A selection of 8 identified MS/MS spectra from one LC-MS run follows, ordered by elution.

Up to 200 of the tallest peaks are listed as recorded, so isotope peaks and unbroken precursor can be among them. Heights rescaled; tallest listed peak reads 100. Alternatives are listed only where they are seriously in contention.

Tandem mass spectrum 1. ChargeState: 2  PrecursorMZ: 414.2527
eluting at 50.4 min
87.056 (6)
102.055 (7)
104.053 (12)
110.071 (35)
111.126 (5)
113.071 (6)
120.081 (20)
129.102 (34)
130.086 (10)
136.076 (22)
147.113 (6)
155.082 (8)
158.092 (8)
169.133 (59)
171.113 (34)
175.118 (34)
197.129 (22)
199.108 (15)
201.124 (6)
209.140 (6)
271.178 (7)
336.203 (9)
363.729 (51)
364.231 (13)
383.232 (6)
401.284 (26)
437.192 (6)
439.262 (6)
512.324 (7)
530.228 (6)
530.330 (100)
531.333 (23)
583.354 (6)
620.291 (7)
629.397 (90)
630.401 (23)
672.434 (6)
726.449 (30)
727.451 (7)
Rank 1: TPVELIR
Confidence: 99%
Modifications: none | Calculated monoisotopic mass: 826.4913 Da | Neutral mass: 826.491 Da
Assigned peaks:
175.118: y1
401.284: y3
530.330: y4
629.397: y5
726.449: y6
363.729: y6(2+)
199.108: b2
158.092: y1-NH3
271.178: y2-NH3
512.324: y4-H2O
171.113: a2
169.133: internal PV-CO
197.129: internal PV
102.055: E immonium
364.231: y6(2+) isotope
531.333: y4 isotope
630.401: y5 isotope
727.451: y6 isotope

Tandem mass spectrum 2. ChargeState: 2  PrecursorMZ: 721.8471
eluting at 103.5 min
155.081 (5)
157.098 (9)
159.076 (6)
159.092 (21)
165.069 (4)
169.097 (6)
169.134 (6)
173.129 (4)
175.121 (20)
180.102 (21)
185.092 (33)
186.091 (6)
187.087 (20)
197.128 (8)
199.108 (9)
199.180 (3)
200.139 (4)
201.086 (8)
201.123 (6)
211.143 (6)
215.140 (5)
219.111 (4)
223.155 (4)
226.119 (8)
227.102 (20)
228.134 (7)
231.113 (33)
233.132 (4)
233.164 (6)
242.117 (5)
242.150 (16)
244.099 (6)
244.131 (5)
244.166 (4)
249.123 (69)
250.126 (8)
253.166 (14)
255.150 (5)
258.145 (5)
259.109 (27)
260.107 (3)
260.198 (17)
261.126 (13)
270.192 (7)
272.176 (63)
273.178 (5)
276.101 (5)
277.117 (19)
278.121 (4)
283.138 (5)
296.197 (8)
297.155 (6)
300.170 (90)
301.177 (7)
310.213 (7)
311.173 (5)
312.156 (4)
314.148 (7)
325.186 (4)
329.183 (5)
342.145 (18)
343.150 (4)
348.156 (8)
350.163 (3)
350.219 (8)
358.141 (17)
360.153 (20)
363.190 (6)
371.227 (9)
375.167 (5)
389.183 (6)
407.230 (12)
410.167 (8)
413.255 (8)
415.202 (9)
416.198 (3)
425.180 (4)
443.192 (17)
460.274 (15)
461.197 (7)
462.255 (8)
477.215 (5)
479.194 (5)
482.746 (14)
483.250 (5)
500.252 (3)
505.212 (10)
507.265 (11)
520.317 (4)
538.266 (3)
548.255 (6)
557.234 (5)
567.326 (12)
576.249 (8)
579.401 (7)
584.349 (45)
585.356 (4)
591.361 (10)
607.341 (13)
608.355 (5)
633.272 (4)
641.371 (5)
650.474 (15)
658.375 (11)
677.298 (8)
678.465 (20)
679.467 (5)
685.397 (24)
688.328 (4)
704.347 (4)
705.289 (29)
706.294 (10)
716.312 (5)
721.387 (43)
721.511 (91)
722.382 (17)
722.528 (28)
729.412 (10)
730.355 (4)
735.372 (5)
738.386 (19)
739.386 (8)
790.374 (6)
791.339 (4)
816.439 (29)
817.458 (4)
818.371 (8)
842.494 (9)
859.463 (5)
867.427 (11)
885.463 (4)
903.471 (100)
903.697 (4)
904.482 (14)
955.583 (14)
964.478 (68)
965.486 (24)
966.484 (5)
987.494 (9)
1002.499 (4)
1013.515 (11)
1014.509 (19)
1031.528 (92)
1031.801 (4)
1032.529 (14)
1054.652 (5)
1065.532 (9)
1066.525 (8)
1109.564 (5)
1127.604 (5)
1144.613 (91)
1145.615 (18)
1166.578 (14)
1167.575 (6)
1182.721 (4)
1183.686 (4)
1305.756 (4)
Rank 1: EFTTPEMFAEIK
Confidence: 99%
Modifications: none | Calculated monoisotopic mass: 1441.6799 Da | Neutral mass: 1441.680 Da
Assigned peaks:
260.198: y2
460.274: y4
607.341: y5
738.386: y6
867.427: y7
964.478: y8
482.746: y8(2+)
1065.532: y9
1166.578: y10
277.117: b2
371.227: y3-H2O
259.109: b2-H2O
360.153: b3-H2O
461.197: b4-H2O
249.123: a2
348.156: internal FAE
358.141: internal PEM
479.194: internal EMFA
505.212: internal PEMF
576.249: internal PEMFA
705.289: internal PEMFAE
250.126: a2 isotope
278.121: b2 isotope
483.250: y8(2+) isotope
706.294: internal PEMFAE isotope
739.386: y6 isotope
965.486: y8 isotope
966.484: y8 2nd isotope
1167.575: y10 isotope
Further peaks fit a co-eluting peptide: LM[+15.9949]QVLLAPVVSEK (2+, m/z 721.92): b2 261.126, y3 363.190, b3 389.183, y4 462.255, y6 658.375, y7 729.412, y8 842.494, y9 955.583, y10 1054.652

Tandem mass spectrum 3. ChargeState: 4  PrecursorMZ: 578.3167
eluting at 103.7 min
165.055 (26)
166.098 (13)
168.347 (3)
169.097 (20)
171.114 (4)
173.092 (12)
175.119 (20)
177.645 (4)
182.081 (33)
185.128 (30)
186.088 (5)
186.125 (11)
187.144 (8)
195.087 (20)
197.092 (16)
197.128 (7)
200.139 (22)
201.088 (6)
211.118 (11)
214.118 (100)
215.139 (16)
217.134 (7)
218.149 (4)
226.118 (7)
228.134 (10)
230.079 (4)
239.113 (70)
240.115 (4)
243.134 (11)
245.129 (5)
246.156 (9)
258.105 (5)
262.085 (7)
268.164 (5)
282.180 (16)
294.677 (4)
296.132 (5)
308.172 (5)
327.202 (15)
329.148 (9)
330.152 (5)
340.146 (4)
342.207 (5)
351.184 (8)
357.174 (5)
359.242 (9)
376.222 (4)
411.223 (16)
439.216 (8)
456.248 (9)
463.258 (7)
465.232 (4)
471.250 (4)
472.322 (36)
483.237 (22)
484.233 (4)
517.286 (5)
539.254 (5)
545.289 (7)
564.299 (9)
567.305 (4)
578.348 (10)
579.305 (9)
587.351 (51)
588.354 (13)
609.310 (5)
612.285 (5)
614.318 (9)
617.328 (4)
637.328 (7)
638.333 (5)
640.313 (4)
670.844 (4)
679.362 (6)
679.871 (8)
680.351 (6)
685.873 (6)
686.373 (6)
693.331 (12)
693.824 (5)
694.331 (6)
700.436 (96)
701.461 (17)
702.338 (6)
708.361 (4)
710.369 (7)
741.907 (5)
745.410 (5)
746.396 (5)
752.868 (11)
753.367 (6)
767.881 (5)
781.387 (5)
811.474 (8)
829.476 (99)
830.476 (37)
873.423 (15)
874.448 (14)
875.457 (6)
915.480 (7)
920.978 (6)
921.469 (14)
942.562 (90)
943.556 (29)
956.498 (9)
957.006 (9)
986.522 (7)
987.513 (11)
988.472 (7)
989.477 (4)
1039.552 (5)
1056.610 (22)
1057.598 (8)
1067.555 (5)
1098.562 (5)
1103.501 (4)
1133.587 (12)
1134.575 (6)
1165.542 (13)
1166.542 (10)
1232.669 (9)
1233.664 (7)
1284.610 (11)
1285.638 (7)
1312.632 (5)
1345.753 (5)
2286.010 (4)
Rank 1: LALTAAETGHLVFATLHTSSAAK
Confidence: 90%
Modifications: none | Calculated monoisotopic mass: 2309.2379 Da | Neutral mass: 2309.238 Da
Assigned peaks:
218.149: y2
376.222: y4
463.258: y5
564.299: y6
351.184: y7(2+)
915.480: y9
986.522: y10
1133.587: y11
567.305: y11(2+)
1232.669: y12
1345.753: y13
741.907: y14(2+)
920.978: y18(2+)
614.318: y18(3+)
956.498: y19(2+)
185.128: b2
200.139: y2-H2O
957.006: y19(2+) isotope
1233.664: y12 isotope
Further peaks fit a co-eluting peptide: VNLEIDLIAR (2+, m/z 578.34): y1 175.119, b2 214.118, y2 246.156, b3 327.202, y3 359.242, b4 456.248, y4 472.322, y5 587.351, y6 700.436, y7 829.476, y8 942.562, y9 1056.610

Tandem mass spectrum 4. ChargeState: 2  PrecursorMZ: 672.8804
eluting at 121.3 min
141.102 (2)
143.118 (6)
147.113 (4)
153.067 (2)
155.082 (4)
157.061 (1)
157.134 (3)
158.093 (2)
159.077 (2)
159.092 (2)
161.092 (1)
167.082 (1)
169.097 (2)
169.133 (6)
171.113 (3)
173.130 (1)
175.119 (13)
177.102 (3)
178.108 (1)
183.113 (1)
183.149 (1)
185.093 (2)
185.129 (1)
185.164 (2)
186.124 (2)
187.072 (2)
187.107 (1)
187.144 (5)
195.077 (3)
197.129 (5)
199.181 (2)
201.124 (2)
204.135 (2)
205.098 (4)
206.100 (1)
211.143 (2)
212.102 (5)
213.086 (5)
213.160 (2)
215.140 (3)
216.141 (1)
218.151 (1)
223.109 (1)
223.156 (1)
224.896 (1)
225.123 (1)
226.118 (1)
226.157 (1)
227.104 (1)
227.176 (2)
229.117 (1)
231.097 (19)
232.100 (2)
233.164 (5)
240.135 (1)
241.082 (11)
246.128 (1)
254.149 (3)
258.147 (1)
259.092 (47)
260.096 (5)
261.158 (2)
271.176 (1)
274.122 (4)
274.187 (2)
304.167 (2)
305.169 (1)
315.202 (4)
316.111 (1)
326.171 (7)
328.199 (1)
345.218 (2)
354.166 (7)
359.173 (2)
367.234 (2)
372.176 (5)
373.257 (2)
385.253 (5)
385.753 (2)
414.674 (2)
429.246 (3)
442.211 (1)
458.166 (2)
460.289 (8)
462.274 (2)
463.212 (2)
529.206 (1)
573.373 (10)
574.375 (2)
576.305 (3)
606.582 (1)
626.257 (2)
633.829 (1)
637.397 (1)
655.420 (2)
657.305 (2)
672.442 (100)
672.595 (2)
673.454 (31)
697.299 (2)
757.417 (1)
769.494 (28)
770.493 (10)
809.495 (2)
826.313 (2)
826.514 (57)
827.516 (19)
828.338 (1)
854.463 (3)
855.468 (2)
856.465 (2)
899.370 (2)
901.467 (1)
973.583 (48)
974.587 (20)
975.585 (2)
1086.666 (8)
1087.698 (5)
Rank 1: EEIFGPVLSVVR
Confidence: 99%
Modifications: none | Calculated monoisotopic mass: 1343.7449 Da | Neutral mass: 1343.746 Da
Assigned peaks:
175.119: y1
274.187: y2
373.257: y3
460.289: y4
573.373: y5
769.494: y7
385.253: y7(2+)
826.514: y8
973.583: y9
1086.666: y10
259.092: b2
372.176: b3
158.093: y1-NH3
809.495: y8-NH3
241.082: b2-H2O
354.166: b3-H2O
231.097: a2
155.082: internal GP
169.097: internal SV-H2O
169.133: internal PV-CO
173.130: internal LS-CO
177.102: internal FG-CO
183.113: internal LS-H2O
185.164: internal VL-CO
187.107: internal SV
197.129: internal PV
201.124: internal LS
205.098: internal FG
213.160: internal VL
233.164: internal IF-CO
254.149: internal GPV
261.158: internal IF
367.234: internal GPVL
178.108: internal FG-CO isotope
206.100: internal FG isotope
232.100: a2 isotope
260.096: b2 isotope
385.753: y7(2+) isotope
574.375: y5 isotope
770.493: y7 isotope
827.516: y8 isotope
974.587: y9 isotope
975.585: y9 2nd isotope

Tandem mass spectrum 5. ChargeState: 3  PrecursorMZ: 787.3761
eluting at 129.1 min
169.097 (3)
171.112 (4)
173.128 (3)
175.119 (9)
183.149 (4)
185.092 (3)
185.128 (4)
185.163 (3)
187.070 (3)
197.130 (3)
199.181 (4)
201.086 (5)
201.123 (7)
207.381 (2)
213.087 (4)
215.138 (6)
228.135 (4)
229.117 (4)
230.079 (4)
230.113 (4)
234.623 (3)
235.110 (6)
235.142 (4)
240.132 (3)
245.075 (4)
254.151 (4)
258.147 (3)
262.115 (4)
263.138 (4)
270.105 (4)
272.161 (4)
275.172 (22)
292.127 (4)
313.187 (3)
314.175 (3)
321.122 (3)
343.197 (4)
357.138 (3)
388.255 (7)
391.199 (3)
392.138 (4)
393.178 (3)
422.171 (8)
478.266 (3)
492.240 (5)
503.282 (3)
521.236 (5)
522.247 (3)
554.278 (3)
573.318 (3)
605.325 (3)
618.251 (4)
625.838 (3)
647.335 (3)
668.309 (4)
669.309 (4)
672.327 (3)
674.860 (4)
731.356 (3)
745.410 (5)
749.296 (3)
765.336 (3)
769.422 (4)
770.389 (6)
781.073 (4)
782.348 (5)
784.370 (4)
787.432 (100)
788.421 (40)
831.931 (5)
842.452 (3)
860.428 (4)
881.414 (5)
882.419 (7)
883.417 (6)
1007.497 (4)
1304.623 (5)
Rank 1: LTGAYVMPDGSFNFDEIDIKQ
Confidence: 99%
Modifications: none | Calculated monoisotopic mass: 2359.1042 Da | Neutral mass: 2359.106 Da
Assigned peaks:
275.172: y2
388.255: y3
503.282: y4
745.410: y6
860.428: y7
1007.497: y8
215.138: b2
272.161: b3
343.197: b4
605.325: b6
258.147: y2-NH3
197.130: b2-H2O
254.151: b3-H2O
230.113: internal TGA
292.127: internal GAY
357.138: internal PDGS
391.199: internal GAYV
393.178: internal TGAY
618.251: internal PDGSFN

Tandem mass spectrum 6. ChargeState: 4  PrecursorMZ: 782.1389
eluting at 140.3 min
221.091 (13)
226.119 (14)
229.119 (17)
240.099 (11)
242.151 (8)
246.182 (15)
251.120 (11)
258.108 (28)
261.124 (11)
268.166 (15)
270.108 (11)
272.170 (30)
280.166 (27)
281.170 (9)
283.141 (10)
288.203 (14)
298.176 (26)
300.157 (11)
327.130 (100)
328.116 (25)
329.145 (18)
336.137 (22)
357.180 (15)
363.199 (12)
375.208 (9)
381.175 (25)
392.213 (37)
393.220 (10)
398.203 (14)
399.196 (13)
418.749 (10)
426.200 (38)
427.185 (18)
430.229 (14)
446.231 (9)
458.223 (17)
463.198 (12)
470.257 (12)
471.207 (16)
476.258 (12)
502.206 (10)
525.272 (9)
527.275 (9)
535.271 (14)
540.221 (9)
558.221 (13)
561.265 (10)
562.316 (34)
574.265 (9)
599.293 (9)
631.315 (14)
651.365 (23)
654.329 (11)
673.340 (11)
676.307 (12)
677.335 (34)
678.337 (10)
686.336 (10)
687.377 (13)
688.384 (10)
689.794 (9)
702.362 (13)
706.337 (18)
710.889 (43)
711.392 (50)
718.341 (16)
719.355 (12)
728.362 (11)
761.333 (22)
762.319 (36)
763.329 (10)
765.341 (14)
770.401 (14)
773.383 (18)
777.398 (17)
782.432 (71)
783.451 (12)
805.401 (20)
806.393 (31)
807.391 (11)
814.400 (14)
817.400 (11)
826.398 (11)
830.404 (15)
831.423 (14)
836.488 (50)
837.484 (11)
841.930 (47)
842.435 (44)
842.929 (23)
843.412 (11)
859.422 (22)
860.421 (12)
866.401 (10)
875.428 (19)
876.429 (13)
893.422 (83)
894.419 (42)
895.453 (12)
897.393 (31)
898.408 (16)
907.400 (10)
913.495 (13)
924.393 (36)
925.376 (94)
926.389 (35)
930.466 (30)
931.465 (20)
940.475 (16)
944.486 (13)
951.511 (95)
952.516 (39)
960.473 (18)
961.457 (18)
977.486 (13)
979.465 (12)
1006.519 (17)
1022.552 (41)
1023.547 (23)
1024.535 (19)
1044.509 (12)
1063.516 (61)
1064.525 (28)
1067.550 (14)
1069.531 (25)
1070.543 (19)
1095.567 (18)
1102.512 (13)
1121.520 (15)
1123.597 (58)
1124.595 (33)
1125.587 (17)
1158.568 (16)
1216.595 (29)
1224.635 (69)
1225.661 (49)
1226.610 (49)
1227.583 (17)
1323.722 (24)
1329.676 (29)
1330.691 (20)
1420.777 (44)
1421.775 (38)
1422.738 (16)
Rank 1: AVEGTPFAGLAEQM[+15.9949]TGPLIYGISEDAVSSAK
Confidence: 90%
Modifications: oxidation on M14 | Calculated monoisotopic mass: 3124.5274 Da | Neutral mass: 3124.526 Da
Assigned peaks:
392.213: y4
562.316: y6
677.335: y7
806.393: y8
893.422: y9
1006.519: y10
1063.516: y11
1226.610: y12
300.157: b3
357.180: b4
458.223: b5
773.383: b8
830.404: b9
875.428: y9-H2O
430.229: a5
393.220: y4 isotope
678.337: y7 isotope
807.391: y8 isotope
876.429: y9-H2O isotope
894.419: y9 isotope
1064.525: y11 isotope

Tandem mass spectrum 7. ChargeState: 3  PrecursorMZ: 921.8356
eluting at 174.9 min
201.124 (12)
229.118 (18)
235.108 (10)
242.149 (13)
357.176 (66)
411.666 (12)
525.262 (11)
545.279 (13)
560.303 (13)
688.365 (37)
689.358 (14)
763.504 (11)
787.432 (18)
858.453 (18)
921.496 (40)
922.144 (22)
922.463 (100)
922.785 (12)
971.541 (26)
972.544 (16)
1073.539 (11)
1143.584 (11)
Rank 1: VEQIPADIGAEITLDQVLAVGAGDQIK
Confidence: 90%
Modifications: none | Calculated monoisotopic mass: 2762.4702 Da | Neutral mass: 2762.485 Da
Assigned peaks:
560.303: y5
688.365: y7
787.432: y8
971.541: y10
229.118: b2
357.176: b3
201.124: a2
242.149: internal QI
525.262: internal PADIGA
972.544: y10 isotope

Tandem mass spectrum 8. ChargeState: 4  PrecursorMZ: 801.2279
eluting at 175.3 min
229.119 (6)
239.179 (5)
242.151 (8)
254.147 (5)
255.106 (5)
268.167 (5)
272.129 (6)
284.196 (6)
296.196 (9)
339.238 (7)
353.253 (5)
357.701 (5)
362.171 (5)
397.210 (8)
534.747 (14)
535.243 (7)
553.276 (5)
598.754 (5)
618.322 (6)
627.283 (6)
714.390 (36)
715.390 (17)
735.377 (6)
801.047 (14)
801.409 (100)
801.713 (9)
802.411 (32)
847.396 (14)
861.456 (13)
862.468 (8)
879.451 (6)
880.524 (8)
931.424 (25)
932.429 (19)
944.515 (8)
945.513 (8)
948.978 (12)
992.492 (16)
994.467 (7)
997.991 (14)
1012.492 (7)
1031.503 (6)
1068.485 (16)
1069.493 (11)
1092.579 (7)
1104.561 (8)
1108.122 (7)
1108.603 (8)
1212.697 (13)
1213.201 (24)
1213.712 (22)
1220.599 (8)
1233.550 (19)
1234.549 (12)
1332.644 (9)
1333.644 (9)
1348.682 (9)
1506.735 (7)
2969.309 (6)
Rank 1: VGPLGLLQPIADVLKLLLKEVMFPSQINR
Confidence: 90%
Modifications: none | Calculated monoisotopic mass: 3200.8723 Da | Neutral mass: 3200.882 Da
Assigned peaks:
714.390: y6
357.701: y6(2+)
861.456: y7
992.492: y8
1220.599: y10
1348.682: y11
1212.697: y21(2+)
254.147: b3
272.129: y2-NH3
284.196: internal LGL
715.390: y6 isotope
1213.201: y21(2+) isotope
1213.712: y21(2+) 2nd isotope

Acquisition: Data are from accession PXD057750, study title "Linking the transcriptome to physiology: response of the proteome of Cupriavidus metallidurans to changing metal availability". The sample under study is from Cupriavidus metallidurans CH34. Experimental condition: medium: Tris-buffered mineral salt medium with sodium gluconate. Digestion of the proteins employed trypsin. Peptides were fragmented with HCD and the spectra were recorded on Orbitrap Exploris 480.